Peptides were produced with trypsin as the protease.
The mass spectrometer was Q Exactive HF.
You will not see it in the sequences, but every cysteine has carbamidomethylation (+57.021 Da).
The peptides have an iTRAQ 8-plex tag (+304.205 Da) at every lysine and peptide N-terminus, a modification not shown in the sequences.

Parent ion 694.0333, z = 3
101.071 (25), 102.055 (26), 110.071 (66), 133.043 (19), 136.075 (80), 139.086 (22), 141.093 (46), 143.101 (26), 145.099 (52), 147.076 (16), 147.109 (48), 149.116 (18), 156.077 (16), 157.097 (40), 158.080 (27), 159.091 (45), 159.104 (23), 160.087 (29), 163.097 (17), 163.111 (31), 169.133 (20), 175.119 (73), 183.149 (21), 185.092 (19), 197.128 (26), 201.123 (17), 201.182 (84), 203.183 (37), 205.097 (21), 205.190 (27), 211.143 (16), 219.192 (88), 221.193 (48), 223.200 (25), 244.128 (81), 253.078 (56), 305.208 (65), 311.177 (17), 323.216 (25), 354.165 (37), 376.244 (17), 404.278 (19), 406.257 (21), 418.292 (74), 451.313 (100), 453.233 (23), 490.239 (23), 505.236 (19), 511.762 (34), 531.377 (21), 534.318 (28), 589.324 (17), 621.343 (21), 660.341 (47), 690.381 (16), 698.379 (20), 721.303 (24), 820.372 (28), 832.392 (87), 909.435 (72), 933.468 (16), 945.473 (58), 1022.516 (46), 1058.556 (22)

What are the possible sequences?
TQSCQLILGDAVWER
Match confidence: 99%

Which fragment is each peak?
101.071 Imm-Q | 102.055 Imm-E | 133.043 Imm-C(cam) | 159.091 Imm-W | 175.119 y1 | 406.257 b1 | 490.239 y3 | 534.318 b2 | 621.343 b3 | 660.341 y5 | 832.392 y7 | 909.435 b5 | 945.473 y8 | 1022.516 b6 | 1058.556 y9

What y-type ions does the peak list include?
y1, y3, y5, y7, y8 and y9.

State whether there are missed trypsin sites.
Count: 0.

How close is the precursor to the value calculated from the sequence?
The calculated m/z equals 694.0315; accordingly, the error equals +2.6 ppm.

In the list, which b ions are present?
b1, b2, b3, b5 and b6.